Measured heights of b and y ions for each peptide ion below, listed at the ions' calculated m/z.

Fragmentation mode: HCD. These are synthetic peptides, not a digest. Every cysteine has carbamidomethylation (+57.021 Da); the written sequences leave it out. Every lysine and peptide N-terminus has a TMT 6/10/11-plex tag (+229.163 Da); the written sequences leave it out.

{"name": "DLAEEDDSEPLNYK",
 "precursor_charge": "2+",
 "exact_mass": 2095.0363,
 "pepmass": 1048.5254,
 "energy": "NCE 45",
 "mz": [345.197, 376.276, 458.281, 529.318, 539.339, 653.382, 658.361, 766.466, 787.404, 863.519, 902.430, 1017.457, 1104.489, 1233.532],
 "y": [100, 18, 29, 19, 9, 5, 12, 1, 4, 4, 6, 9, 2, 2],
 "ion": ["b1+", "y1+", "b2+", "b3+", "y2+", "y3+", "b4+", "y4+", "b5+", "y5+", "b6+", "b7+", "b8+", "b9+"]}

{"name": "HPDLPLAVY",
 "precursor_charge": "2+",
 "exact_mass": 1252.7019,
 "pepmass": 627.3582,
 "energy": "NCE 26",
 "mz": [182.081, 281.150, 346.700, 367.229, 395.226, 451.768, 487.287, 536.821, 562.324, 579.309, 692.393, 902.530, 973.567, 1072.635],
 "y": [5, 8, 10, 5, 27, 64, 100, 9, 3, 6, 25, 6, 19, 2],
 "ion": ["y1+", "y2+", "b4++", "b1+", "b5++", "b6++", "b7++", "b8++", "y5+", "b3+", "b4+", "b6+", "b7+", "b8+"]}

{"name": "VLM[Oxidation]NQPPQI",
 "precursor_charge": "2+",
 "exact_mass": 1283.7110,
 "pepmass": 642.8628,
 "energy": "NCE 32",
 "mz": [260.160, 329.239, 357.213, 442.323, 454.266, 589.358, 703.401, 831.460],
 "y": [3, 9, 23, 14, 100, 17, 17, 67],
 "ion": ["y2+", "b1+", "y3+", "b2+", "y4+", "b3+", "b4+", "b5+"]}

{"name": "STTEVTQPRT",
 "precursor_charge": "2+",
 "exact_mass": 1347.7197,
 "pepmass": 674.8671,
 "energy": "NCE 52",
 "mz": [276.167, 317.202, 373.219, 418.250, 466.246, 501.278, 519.298, 602.326, 648.340, 701.394, 747.409, 830.437, 848.456, 931.484],
 "y": [2, 18, 12, 18, 7, 22, 32, 6, 100, 6, 20, 11, 5, 3],
 "ion": ["y2+", "b1+", "y3+", "b2+", "y8++", "y4+", "b3+", "y5+", "b4+", "y6+", "b5+", "y7+", "b6+", "y8+"]}

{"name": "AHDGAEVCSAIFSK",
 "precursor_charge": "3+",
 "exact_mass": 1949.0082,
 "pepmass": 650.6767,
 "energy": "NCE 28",
 "mz": [277.150, 305.661, 305.692, 341.180, 362.234, 376.276, 405.701, 438.266, 455.235, 463.308, 535.250, 578.766, 610.376, 614.285, 670.827, 681.352, 723.460, 744.361, 794.497, 810.394, 881.529, 909.463, 1041.560, 1069.493, 1156.525, 1227.562, 1340.647],
 "y": [1, 3, 2, 10, 2, 25, 50, 3, 35, 51, 28, 20, 100, 36, 13, 5, 34, 2, 12, 13, 14, 14, 9, 1, 1, 6, 1],
 "ion": ["b3++", "b4++", "y3++", "b5++", "y4++", "y1+", "b6++", "b2+", "b7++", "y2+", "b8++", "b9++", "y3+", "b10++", "b11++", "b5+", "y4+", "b12++", "y5+", "b6+", "y6+", "b7+", "y7+", "b8+", "b9+", "b10+", "b11+"]}

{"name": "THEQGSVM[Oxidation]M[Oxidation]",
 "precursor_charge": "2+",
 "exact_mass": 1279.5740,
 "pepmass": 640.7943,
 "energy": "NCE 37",
 "mz": [166.053, 313.089, 331.218, 363.193, 391.703, 412.157, 435.219, 468.277, 484.754, 597.319, 725.378, 782.399, 869.431, 968.500],
 "y": [57, 91, 13, 36, 51, 6, 70, 44, 13, 69, 48, 42, 100, 43],
 "ion": ["y1+", "y2+", "b1+", "b4++", "b5++", "y3+", "b6++", "b2+", "b7++", "b3+", "b4+", "b5+", "b6+", "b7+"]}